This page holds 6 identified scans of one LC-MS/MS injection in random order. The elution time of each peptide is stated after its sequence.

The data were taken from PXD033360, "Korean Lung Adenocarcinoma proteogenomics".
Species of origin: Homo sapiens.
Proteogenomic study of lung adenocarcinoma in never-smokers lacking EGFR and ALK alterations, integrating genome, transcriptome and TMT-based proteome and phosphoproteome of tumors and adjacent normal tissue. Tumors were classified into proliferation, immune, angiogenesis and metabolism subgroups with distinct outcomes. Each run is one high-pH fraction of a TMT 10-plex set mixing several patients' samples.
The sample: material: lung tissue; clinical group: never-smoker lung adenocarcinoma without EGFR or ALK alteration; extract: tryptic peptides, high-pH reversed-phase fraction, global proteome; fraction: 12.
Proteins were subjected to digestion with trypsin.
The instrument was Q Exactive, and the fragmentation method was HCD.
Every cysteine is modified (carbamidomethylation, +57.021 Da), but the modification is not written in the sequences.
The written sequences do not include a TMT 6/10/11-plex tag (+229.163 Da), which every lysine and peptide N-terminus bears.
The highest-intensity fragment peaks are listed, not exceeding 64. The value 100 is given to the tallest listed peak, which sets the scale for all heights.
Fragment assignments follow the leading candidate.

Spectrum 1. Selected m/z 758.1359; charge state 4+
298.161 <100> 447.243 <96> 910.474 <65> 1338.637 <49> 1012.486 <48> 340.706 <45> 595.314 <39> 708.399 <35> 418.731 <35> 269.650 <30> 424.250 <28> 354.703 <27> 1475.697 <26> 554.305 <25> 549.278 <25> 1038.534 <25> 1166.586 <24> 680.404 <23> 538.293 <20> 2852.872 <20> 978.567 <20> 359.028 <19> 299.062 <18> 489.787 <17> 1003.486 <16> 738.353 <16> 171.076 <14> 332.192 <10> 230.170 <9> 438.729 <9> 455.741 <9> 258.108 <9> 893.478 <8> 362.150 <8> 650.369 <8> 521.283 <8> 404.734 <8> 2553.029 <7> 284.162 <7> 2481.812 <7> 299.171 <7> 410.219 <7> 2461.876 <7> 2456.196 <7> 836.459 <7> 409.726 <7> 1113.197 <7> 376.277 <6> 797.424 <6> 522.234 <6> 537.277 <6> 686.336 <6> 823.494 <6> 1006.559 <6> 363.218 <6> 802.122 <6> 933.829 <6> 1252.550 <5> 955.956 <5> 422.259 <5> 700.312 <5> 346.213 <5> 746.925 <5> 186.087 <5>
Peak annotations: {"554.305": "y6", "797.424": "y9", "910.474": "y10", "455.741": "y10^2", "1038.534": "y12", "1166.586": "y13", "1338.637": "y15", "1475.697": "y16", "738.353": "y16^2", "955.956": "y21^2", "1012.486": "y22^2", "424.250": "b2", "538.293": "b3", "269.650": "b3^2", "595.314": "b4", "298.161": "b4^2", "708.399": "b5", "354.703": "b5^2", "836.459": "b6", "418.731": "b6^2", "893.478": "b7", "447.243": "b7^2", "1006.559": "b8", "537.277": "y6-NH3", "1003.486": "y22-H2O^2", "409.726": "b6-H2O^2", "410.219": "b6-NH3^2", "438.729": "b7-NH3^2", "680.404": "a5", "978.567": "a8", "171.076": "internal P(+15.99)G", "186.087": "internal QG", "258.108": "internal P(+15.99)GS", "284.162": "internal GLP(+15.99)", "299.171": "internal GLQ", "549.278": "internal P(+15.99)GIAGH", "230.170": "whole tag"}
Best match: GHNGLQGLP(+15.99)GIAGHHGDQGAP(+15.99)GSVGPAGPR
Probability correct: 85%
Alternative assignments: none found
RT (min): 80.5

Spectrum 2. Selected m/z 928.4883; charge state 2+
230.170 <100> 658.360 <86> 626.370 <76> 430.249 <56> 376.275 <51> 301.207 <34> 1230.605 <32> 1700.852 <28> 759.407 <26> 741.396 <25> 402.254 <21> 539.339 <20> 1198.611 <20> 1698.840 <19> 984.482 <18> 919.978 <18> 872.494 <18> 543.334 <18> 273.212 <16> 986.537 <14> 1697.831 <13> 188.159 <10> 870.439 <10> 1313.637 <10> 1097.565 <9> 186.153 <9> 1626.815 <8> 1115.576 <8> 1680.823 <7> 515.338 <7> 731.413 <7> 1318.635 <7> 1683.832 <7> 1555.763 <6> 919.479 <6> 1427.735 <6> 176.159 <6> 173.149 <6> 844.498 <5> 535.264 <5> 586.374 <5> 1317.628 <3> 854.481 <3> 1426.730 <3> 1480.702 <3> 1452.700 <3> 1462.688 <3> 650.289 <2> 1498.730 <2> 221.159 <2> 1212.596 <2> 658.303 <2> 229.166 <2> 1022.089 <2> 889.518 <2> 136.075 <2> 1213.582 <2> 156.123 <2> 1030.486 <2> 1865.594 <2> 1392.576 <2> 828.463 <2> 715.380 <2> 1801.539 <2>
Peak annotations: {"376.275": "y1", "539.339": "y2", "626.370": "y3", "741.396": "y4", "870.439": "y5", "984.482": "y6", "1097.565": "y7", "1198.611": "y8", "1313.637": "y9", "1426.730": "y10", "1555.763": "y11", "301.207": "b1", "430.249": "b2", "543.334": "b3", "658.360": "b4", "759.407": "b5", "872.494": "b6", "986.537": "b7", "1115.576": "b8", "1230.605": "b9", "1317.628": "b10", "1480.702": "b11", "854.481": "b6-H2O", "1212.596": "b9-H2O", "1213.582": "b9-NH3", "1462.688": "b11-H2O", "273.212": "a1", "402.254": "a2", "515.338": "a3", "731.413": "a5", "844.498": "a6", "1452.700": "a11", "919.479": "precursor-H2O^2", "919.978": "precursor-NH3^2", "136.075": "imm Y", "230.170": "whole tag"}
Best match: AELDTLNEDSYK
Probability correct: 99%
Alternative assignments: none found
RT (min): 123.8

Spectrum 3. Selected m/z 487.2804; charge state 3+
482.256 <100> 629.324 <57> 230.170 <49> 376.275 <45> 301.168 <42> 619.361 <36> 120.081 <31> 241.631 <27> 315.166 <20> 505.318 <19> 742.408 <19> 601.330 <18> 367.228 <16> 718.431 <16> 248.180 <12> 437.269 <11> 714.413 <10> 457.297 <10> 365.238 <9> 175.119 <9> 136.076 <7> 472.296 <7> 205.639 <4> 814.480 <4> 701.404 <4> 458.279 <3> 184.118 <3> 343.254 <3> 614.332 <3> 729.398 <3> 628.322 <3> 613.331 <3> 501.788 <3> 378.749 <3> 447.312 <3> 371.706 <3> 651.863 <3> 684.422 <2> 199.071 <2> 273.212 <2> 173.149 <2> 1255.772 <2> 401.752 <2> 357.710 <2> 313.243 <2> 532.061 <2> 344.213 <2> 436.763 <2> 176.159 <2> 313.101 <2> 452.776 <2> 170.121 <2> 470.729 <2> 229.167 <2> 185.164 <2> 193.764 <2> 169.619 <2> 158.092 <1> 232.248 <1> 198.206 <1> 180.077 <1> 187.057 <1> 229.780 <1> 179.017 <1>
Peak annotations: {"376.275": "y1", "505.318": "y2", "619.361": "y3", "718.431": "y4", "367.228": "b1", "184.118": "b1^2", "482.256": "b2", "241.631": "b2^2", "629.324": "b3", "315.166": "b3^2", "742.408": "b4", "371.706": "b4^2", "701.404": "y4-NH3", "814.480": "y5-NH3", "601.330": "a3", "714.413": "a4", "120.081": "imm F", "230.170": "whole tag"}
Best match: HDFLVNEK
Probability correct: 99%
Alternative assignments: none found
RT (min): 96.7

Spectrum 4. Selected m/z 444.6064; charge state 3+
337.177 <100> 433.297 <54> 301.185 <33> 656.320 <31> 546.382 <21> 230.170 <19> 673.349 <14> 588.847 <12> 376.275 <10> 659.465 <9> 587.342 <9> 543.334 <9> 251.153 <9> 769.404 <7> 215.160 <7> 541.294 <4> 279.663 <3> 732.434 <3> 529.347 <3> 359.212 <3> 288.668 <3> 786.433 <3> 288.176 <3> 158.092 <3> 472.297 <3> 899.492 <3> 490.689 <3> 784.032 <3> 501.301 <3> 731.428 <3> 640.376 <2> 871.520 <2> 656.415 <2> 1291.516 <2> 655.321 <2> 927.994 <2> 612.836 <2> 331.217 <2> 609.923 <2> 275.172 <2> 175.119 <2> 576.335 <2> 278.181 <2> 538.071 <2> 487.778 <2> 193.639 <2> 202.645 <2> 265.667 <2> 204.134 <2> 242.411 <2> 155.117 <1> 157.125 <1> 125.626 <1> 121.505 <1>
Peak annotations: {"376.275": "y1", "433.297": "y2", "546.382": "y3", "659.465": "y4", "193.639": "b1^2", "501.301": "b2", "251.153": "b2^2", "279.663": "b3^2", "673.349": "b4", "337.177": "b4^2", "786.433": "b5", "541.294": "b3-NH3", "656.320": "b4-NH3", "769.404": "b5-NH3", "230.170": "whole tag"}
Best match: RDGDILGK
Probability correct: 99%
Alternative assignments: none found
RT (min): 89.0

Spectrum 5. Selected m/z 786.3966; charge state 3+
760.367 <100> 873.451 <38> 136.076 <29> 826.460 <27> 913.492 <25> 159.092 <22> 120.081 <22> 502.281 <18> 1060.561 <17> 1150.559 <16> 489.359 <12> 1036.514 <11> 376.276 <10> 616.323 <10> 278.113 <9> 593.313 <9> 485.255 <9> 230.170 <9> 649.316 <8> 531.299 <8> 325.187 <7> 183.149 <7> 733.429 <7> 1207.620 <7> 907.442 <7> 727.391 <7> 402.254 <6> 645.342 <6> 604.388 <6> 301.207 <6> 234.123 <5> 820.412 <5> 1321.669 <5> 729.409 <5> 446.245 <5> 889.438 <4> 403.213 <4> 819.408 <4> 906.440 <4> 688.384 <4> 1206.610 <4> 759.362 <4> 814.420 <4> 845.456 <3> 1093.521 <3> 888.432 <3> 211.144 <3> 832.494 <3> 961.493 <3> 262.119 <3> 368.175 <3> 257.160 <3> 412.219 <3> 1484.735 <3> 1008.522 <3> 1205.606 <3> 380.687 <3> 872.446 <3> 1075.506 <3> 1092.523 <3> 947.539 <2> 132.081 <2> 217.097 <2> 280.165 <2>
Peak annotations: {"502.281": "y4", "616.323": "y5", "729.409": "y6", "826.460": "y7", "913.492": "y8", "1060.561": "y9", "1207.620": "y10", "1321.669": "y11", "1484.735": "y12", "301.207": "b1", "402.254": "b2", "531.299": "b3", "645.342": "b4", "760.367": "b5", "873.451": "b6", "1036.514": "b7", "1150.559": "b8", "257.160": "y2-NH3", "485.255": "y4-NH3", "845.456": "a6", "1008.522": "a7", "183.149": "internal PL-CO", "211.144": "internal PL", "234.123": "internal NF-CO", "262.119": "internal NF", "278.113": "internal YN", "325.187": "internal PLN", "412.219": "internal SPLN", "120.081": "imm F", "136.076": "imm Y", "230.170": "whole tag"}
Best match: ATENDIYNFFSPLNPMRV
Probability correct: 99%
Alternative assignments: none found
RT (min): 172.0

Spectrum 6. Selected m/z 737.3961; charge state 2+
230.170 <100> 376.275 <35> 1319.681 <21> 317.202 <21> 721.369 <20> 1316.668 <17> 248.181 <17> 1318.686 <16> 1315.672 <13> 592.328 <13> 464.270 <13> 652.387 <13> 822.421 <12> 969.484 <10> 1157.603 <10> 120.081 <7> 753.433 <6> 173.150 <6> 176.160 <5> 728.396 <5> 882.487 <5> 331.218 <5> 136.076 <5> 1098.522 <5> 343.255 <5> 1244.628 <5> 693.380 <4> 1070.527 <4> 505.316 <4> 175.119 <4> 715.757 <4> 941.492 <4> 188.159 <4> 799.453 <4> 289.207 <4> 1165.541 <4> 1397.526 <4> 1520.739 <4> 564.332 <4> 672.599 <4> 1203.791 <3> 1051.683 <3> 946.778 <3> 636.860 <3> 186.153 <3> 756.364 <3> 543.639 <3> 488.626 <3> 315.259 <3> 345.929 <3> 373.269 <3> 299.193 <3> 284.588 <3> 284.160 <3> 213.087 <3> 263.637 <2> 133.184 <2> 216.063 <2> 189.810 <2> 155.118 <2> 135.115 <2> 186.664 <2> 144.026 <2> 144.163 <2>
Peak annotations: {"376.275": "y1", "505.316": "y2", "652.387": "y3", "753.433": "y4", "1157.603": "y7", "317.202": "b1", "464.270": "b2", "592.328": "b3", "721.369": "b4", "822.421": "b5", "969.484": "b6", "1098.522": "b7", "289.207": "a1", "564.332": "a3", "693.380": "a4", "941.492": "a6", "1070.527": "a7", "728.396": "precursor-H2O^2", "120.081": "imm F", "230.170": "whole tag"}
Best match: SFQETFEK
Probability correct: 90%
Alternative assignments: none found
RT (min): 118.9